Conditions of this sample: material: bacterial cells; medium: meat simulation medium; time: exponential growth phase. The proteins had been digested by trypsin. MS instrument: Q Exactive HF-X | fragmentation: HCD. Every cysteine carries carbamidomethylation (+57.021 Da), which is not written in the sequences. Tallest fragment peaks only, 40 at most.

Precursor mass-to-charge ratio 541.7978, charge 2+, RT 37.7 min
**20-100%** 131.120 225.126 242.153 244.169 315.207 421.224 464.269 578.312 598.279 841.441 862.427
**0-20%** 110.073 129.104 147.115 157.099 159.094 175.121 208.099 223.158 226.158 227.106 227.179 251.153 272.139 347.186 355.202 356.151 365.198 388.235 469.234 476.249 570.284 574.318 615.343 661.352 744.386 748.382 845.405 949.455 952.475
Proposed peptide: IQPEELEPK
ID confidence: 99%
Bonds covered: 5 of 8
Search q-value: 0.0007
Assignments: 147.115 y1 | 244.169 y2 | 615.343 y5 | 744.386 y6 | 841.441 y7 | 421.224 y7 2+ | 242.153 b2 | 129.104 y1-H2O | 226.158 y2-H2O | 355.202 y3-H2O | 952.475 y8-NH3 | 476.249 y8-H2O 2+ | 225.126 b2-NH3 | 227.106 int PE | 356.151 int PEE | 469.234 int PEEL | 598.279 int PEELE
Probably co-isolated: HLNVNPSNSSWVNR (3+, m/z 541.95): 175.121 y1 | 251.153 b2 | 365.198 b3 | 388.235 y3 | 464.269 b4 | 574.318 y4 | 578.312 b5 | 661.352 y5 | 748.382 y6 | 862.427 y7 | 949.455 y8